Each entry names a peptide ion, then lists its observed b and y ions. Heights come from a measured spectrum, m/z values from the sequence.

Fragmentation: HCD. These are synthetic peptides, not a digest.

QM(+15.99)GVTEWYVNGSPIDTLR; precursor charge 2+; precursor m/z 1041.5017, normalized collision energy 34
(175.12,1.00) <y1>
(288.20,0.09) <y2>
(389.25,0.33) <y3>
(714.41,0.09) <y6>
(801.45,0.08) <y7>
(858.47,0.14) <y8>
(972.51,0.30) <y9>
(1071.58,0.26) <y10>
(1234.64,0.22) <y11>
(1420.72,0.31) <y12>
(1549.76,0.13) <y13>
(1650.81,0.13) <y14>

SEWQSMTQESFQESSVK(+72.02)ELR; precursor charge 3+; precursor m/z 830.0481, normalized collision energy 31
(175.12,1.00) <y1>
(217.08,0.32) <b2>
(288.20,0.19) <y2>
(309.18,0.09) <y4^2>
(358.72,0.02) <y5^2>
(403.16,0.36) <b3>
(417.25,0.37) <y3>
(531.22,0.27) <b4>
(617.36,0.61) <y4>
(618.25,0.18) <b5>
(716.43,0.30) <y5>
(749.29,0.03) <b6>
(803.46,0.40) <y6>
(850.34,0.08) <b7>
(890.49,0.79) <y7>
(978.40,0.08) <b8>
(1019.54,0.72) <y8>
(1043.49,0.01) <y17^2>
(1107.44,0.02) <b9>
(1147.60,0.55) <y9>
(1294.66,0.07) <y10>
(1469.60,0.05) <b12>
(1510.74,0.09) <y12>

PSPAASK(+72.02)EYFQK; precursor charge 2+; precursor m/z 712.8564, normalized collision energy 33
(147.11,0.19) <y1>
(185.09,0.45) <b2>
(275.17,0.16) <y2>
(282.14,0.05) <b3>
(353.18,0.13) <b4>
(422.24,0.25) <y3>
(424.22,0.07) <b5>
(457.73,0.01) <y6^2>
(501.25,0.02) <y7^2>
(511.25,0.01) <b6>
(536.77,0.02) <y8^2>
(585.30,0.28) <y4>
(620.81,1.00) <y10^2>
(664.33,0.08) <y11^2>
(711.37,0.01) <b7>
(714.35,0.24) <y5>
(840.41,0.04) <b8>
(914.46,0.22) <y6>
(1001.49,0.61) <y7>
(1003.47,0.03) <b9>
(1072.53,0.85) <y8>
(1143.57,0.57) <y9>
(1150.54,0.04) <b10>
(1240.62,0.57) <y10>
(1278.60,0.02) <b11>
(1327.65,0.22) <y11>

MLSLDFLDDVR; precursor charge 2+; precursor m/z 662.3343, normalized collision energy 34
(175.12,0.16) <y1>
(245.13,0.26) <b2>
(274.19,0.70) <y2>
(332.16,0.14) <b3>
(389.21,0.14) <y3>
(504.24,0.10) <y4>
(617.33,0.15) <y5>
(764.39,0.46) <y6>
(879.42,0.56) <y7>
(992.50,0.21) <y8>
(1079.54,1.00) <y9>
(1192.62,0.12) <y10>

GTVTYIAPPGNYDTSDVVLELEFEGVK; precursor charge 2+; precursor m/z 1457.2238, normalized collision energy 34
(147.11,0.46) <y1>
(246.18,0.23) <y2>
(258.14,0.32) <b3>
(303.20,0.66) <y3>
(359.19,0.61) <b4>
(432.25,0.46) <y4>
(522.26,0.38) <b5>
(579.31,0.63) <y5>
(708.36,0.34) <y6>
(821.44,0.72) <y7>
(950.48,0.36) <y8>
(1063.57,0.34) <y9>
(1104.54,1.00) <y20^2>
(1261.70,0.37) <y11>

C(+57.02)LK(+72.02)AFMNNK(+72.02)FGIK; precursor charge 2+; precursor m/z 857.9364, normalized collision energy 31
(147.11,0.52) <y1>
(260.20,0.25) <y2>
(274.12,0.02) <b2>
(317.22,0.15) <y3>
(464.29,0.07) <y4>
(474.24,0.16) <b3>
(545.28,0.37) <b4>
(621.32,0.09) <y10^2>
(721.38,0.06) <y11^2>
(778.45,0.13) <y6>
(892.49,0.49) <y7>
(1023.53,0.45) <y8>
(1170.60,0.55) <y9>
(1241.63,1.00) <y10>
(1441.75,0.06) <y11>
(1568.76,0.07) <b12>

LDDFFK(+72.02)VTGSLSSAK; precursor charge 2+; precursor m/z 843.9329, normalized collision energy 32
(147.11,0.11) <y1>
(218.15,0.15) <y2>
(229.12,0.17) <b2>
(305.18,0.15) <y3>
(344.15,0.60) <b3>
(392.21,0.26) <y4>
(425.24,0.01) <y9^2>
(469.24,0.02) <b7^2>
(491.21,0.11) <b4>
(505.30,0.05) <y5>
(525.30,0.07) <y10^2>
(598.83,0.02) <y11^2>
(638.28,0.05) <b5>
(649.35,0.32) <y7>
(672.36,0.01) <y12^2>
(735.36,0.01) <b13^2>
(750.40,1.00) <y8>
(838.40,0.04) <b6>
(849.47,0.89) <y9>
(937.47,0.02) <b7>
(1038.51,0.02) <b8>
(1049.58,0.57) <y10>
(1182.57,0.03) <b10>
(1196.65,0.29) <y11>
(1343.72,0.05) <y12>
(1458.75,0.01) <y13>
(1573.77,0.06) <y14>

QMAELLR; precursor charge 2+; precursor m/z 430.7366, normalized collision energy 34
(175.12,0.90) <y1>
(260.11,0.05) <b2>
(288.20,0.42) <y2>
(331.14,0.03) <b3>
(401.29,0.50) <y3>
(460.19,0.02) <b4>
(530.33,1.00) <y4>